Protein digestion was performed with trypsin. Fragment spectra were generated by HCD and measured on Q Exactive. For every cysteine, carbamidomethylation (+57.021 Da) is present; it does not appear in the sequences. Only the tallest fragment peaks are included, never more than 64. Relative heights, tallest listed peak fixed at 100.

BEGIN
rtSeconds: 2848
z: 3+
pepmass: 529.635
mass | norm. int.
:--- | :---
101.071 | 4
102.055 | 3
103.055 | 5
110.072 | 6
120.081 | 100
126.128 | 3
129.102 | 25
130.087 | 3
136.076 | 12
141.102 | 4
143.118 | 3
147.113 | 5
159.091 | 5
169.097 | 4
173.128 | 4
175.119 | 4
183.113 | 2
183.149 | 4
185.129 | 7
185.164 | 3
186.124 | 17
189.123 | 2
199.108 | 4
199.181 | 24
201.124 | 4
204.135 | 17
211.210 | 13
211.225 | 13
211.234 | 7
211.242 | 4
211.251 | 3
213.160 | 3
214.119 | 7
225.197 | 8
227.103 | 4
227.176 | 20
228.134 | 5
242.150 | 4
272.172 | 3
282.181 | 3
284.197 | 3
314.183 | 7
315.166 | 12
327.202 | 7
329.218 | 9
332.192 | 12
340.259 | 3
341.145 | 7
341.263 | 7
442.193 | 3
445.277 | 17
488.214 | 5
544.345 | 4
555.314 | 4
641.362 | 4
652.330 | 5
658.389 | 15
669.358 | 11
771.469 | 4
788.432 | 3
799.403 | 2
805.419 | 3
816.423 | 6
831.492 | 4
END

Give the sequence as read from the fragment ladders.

For precursor m/z 529.635 and charge 3+: neutral mass 1585.883 Da.

y ladder as read from the C-terminus, with water plus a proton (19.018) as the base:
y1 147.113: +128.095 = K
y2 204.135: +57.022 = G
y3 332.192: +128.057 = Q
y4 445.277: +113.085 = L/I
y5 544.345: +99.068 = V
y6 658.389: +114.044 = N
y7 771.469: +113.080 = L/I
Going from the last y ion to the whole peptide (MH+): 815.42 = residues left unassigned

Start at 1.007 (a proton) and follow the b series from the N-terminus:
b? 329.218: +328.211 = residues left unassigned
b? 555.314: +226.096 = a gap that fits E + P (order open)
b? 669.358: +114.044 = N
b? 816.423: +147.065 = F

From these steps alone: [328.211 Da][226.096 Da]NFLNVLQGK. Leu and Ile weigh the same, so both are written L.

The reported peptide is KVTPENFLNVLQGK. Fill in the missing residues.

KVT accounts for the 328.211 gap (calc. 328.211).
PE accounts for the 226.096 gap (calc. 226.095).
Total: 1585.883 Da calculated, 1585.883 Da from the precursor.

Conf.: 0.99
Peak assignments: 147.113 -> y1, 204.135 -> y2, 332.192 -> y3, 445.277 -> y4, 544.345 -> y5, 658.389 -> y6, 771.469 -> y7, 329.218 -> b3, 555.314 -> b5, 669.358 -> b6, 816.423 -> b7, 129.102 -> y1-H2O, 130.087 -> y1-NH3, 186.124 -> y2-H2O, 314.183 -> y3-H2O, 315.166 -> y3-NH3, 641.362 -> y6-NH3, 652.330 -> b6-NH3, 799.403 -> b7-NH3, 788.432 -> a7, 173.128 -> internal-VT-CO, 183.113 -> internal-VT-H2O, 185.164 -> internal-VL-CO, 199.108 -> internal-TP, 201.124 -> internal-VT, 213.160 -> internal-VL, 214.119 -> internal-NV, 227.103 -> internal-PE, 228.134 -> internal-LN, 242.150 -> internal-LQ, 327.202 -> internal-LNV, 341.145 -> internal-PEN, 442.193 -> internal-TPEN, 488.214 -> internal-PENF, 101.071 -> immonium Q, 102.055 -> immonium E, 120.081 -> immonium F